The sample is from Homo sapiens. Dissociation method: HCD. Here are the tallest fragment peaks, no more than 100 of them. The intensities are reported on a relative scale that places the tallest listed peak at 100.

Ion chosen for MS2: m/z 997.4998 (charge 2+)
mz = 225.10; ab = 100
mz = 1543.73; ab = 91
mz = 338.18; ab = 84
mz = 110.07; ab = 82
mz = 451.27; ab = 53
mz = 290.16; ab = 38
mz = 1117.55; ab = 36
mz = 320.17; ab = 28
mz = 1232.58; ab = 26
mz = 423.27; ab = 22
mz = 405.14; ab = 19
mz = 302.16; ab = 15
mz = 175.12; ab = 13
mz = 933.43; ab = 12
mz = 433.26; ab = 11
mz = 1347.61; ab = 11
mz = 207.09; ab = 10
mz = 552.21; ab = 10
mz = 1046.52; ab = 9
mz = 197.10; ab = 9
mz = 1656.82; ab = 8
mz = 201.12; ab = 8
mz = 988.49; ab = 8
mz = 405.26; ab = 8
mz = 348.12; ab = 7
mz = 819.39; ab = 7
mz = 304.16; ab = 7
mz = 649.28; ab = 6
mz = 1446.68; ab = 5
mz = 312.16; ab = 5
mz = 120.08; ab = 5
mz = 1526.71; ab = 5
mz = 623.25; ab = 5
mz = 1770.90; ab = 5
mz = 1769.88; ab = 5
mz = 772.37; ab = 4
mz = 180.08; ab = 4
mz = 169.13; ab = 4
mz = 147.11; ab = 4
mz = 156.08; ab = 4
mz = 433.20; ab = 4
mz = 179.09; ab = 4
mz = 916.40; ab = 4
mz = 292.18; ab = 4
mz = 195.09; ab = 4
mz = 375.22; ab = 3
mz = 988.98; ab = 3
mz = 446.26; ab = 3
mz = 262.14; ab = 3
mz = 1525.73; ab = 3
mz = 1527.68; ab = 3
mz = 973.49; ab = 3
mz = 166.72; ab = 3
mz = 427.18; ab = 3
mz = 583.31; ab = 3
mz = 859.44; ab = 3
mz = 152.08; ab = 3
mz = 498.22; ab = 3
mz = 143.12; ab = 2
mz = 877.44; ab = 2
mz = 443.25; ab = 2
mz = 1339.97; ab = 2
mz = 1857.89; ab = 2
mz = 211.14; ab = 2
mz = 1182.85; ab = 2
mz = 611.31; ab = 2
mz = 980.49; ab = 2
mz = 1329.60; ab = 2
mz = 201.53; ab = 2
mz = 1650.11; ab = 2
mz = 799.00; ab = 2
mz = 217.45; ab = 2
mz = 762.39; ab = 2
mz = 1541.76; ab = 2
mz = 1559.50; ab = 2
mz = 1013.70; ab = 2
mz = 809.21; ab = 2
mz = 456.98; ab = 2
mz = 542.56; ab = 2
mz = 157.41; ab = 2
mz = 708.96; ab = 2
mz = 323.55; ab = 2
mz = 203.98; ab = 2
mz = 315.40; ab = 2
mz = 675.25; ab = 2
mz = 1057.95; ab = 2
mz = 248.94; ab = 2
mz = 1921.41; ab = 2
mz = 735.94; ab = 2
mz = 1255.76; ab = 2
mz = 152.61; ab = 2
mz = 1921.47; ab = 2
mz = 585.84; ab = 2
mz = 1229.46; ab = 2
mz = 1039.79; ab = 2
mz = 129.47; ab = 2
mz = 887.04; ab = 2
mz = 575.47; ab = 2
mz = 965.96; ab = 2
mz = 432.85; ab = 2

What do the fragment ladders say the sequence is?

The precursor sits at m/z 997.4998 with charge 2+, so the neutral mass is 1992.985 Da.

y-ion series, C-terminus onward, starting at 19.018 (water plus a proton):
y1 175.12: +156.10 = R
y2 304.16: +129.04 = a mass that would fit E
y3 433.20: +129.04 = E
y5 649.28: +216.08 = a gap that could be D + T, or E + S
y7 819.39: +170.11 = a gap that could be A + V, or G + L/I
y8 933.43: +114.04 = N
y9 1046.52: +113.09 = L/I
y10 1117.55: +71.03 = A
y11 1232.58: +115.03 = D
y12 1347.61: +115.03 = D
y13 1446.68: +99.07 = V
y14 1543.73: +97.05 = P
y15 1656.82: +113.09 = L/I
Beyond the last y ion, up to the whole peptide (MH+): 337.17 = a gap (residues unknown)

For the b series, read from the N-terminus and start from a proton (1.007):
b2 225.10: +224.09 = a gap that could be H + S
b3 338.18: +113.08 = L/I
b4 451.27: +113.09 = L/I
b 877.44: +426.17 = a gap (residues unknown)

Together the steps give [224.09 Da]LLPVDDALN[170.11 Da][216.08 Da]E[129.04 Da]R, with each open stretch written as its mass. Any L could be I.

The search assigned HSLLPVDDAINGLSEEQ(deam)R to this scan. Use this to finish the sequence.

HS accounts for the 224.09 gap (calc. 224.091).
GL accounts for the 170.11 gap (calc. 170.106).
SE accounts for the 216.08 gap (calc. 216.075).
Q(deam) accounts for the 129.04 gap (calc. 129.043).
Total: 1992.975 Da calculated, 1992.985 Da from the precursor.

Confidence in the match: 0.99
Peak assignments:
110.07 Imm-H
175.12 y1
197.10 a2
201.12 SL internal
207.09 b2-H2O
211.14 LP internal
225.10 b2
304.16 y2
312.16 PVD internal
320.17 b3-H2O
338.18 b3
423.27 a4
427.18 PVDD internal
433.20 y3
433.26 b4-H2O
451.27 b4
498.22 PVDDA internal
649.28 y5
772.37 y14²⁺
819.39 y7
859.44 b8-H2O
877.44 b8
916.40 y8-NH3
933.43 y8
988.49 p-H2O²⁺
988.98 p-NH3²⁺
1046.52 y9
1117.55 y10
1232.58 y11
1329.60 y12-H2O
1347.61 y12
1446.68 y13
1525.73 y14-H2O
1526.71 y14-NH3
1543.73 y14
1656.82 y15